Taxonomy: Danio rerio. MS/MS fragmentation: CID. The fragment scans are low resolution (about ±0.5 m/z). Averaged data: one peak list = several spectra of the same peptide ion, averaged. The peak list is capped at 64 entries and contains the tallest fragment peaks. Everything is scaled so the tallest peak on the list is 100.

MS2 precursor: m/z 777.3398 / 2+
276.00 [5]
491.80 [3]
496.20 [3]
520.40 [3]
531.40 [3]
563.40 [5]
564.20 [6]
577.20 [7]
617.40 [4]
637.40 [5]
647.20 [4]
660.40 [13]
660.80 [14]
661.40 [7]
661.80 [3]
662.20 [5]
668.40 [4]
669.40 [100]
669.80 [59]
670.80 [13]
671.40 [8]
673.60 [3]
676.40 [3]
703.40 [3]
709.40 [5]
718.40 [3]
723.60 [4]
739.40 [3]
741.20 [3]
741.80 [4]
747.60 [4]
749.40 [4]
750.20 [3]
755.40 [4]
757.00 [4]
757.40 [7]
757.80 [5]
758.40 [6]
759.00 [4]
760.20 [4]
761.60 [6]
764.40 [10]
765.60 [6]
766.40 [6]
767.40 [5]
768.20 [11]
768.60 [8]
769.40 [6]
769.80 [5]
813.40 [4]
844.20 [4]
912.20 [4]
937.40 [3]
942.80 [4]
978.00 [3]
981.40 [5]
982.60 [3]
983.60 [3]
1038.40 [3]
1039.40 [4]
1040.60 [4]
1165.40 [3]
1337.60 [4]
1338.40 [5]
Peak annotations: y(2)+ +TR at 276.00 | y(5)+ +GML at 577.20 | y(8)+ +PC[Carbamidomethyl]F at 981.40 | y(9)+ +G at 1038.40 | y(12)+ +PDS at 1337.60 | y(12)++ at 669.40 | b(11)+ at 1165.40 | y(12)-H2O++ at 660.40 | precursor-H2O++ at 768.20 | y(8)+ M+1 at 982.60
Leading candidate: SEPDSGPC[Carbamidomethyl]FGMLTR - 99%
PTMs: carbamidomethylation on C8; Formula: C64H100N18O23S2; Monoisotopic mass: 1552.6650 Da; Matched intensity: 33%; Backbone bonds with an ion: 6 of 13; Residues whose order the peaks leave open: S1-E2, P3-S5, P7-F9, G10-M11, T13-R14